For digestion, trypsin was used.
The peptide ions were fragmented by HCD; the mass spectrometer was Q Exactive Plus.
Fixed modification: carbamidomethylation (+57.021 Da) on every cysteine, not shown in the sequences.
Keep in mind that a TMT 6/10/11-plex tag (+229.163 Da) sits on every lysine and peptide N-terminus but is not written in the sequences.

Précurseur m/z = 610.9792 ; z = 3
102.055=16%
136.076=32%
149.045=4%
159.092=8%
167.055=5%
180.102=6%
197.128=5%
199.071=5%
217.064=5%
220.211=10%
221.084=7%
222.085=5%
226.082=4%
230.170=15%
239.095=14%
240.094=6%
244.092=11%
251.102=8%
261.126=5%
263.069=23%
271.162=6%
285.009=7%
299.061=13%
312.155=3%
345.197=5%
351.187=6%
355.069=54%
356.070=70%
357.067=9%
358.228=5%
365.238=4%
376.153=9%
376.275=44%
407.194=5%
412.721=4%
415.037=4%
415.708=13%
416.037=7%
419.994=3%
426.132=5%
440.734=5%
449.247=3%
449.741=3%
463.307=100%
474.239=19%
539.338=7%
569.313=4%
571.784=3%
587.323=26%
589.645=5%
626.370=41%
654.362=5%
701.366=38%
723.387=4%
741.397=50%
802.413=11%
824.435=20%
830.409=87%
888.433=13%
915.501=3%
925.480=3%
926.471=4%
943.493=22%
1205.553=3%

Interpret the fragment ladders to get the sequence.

The precursor appears at m/z 610.9792 with charge 3+; its neutral mass is 1829.916 Da.

Here is the y series, read from the C-terminus and starting from water plus a proton (19.018):
y1 376.275: +357.257 = K(+229.16)
y2 463.307: +87.032 = S
y3 626.370: +163.063 = Y
y4 741.397: +115.027 = D
y5 888.433: +147.036 = M(+15.99)
From the final y ion to the full peptide (MH+): 942.49 = residues left unassigned

From the N-terminus, the b series, with one proton (1.007) as its origin:
b1 345.197: +344.190 = D with the terminal +229.16
b2 474.239: +129.042 = E
b3 587.323: +113.084 = L/I
b4 701.366: +114.043 = N
b5 830.409: +129.043 = E
b6 943.493: +113.084 = L/I
b8 1205.553: +262.060 = a gap (could be D + M(+15.99), in either order)
Step from the final b ion to the whole peptide (MH+ - H2O): 607.36 = residues left unassigned

The match is DELNELM(+15.99)DYSK (calculated mass 1829.912 Da). Caveat: nothing in these steps tells L from I.

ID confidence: 99%
Labelled peaks:
102.055: imm. E
136.076: imm. Y
226.082: int. NE-H2O
230.170: intact tag
244.092: int. NE
251.102: int. YS
261.126: int. LM(+15.99)
263.069: int. M(+15.99)D
345.197: b1
376.153: int. LM(+15.99)D
376.275: y1
426.132: int. M(+15.99)DY
463.307: y2
474.239: b2
569.313: b3-H2O
587.323: b3
589.645: p-CH4SO^3+
626.370: y3
701.366: b4
723.387: y4-H2O
741.397: y4
802.413: a5
824.435: y5-CH4SO
830.409: b5
888.433: y5
915.501: a6
925.480: b6-H2O
926.471: b6-NH3
943.493: b6
1205.553: b8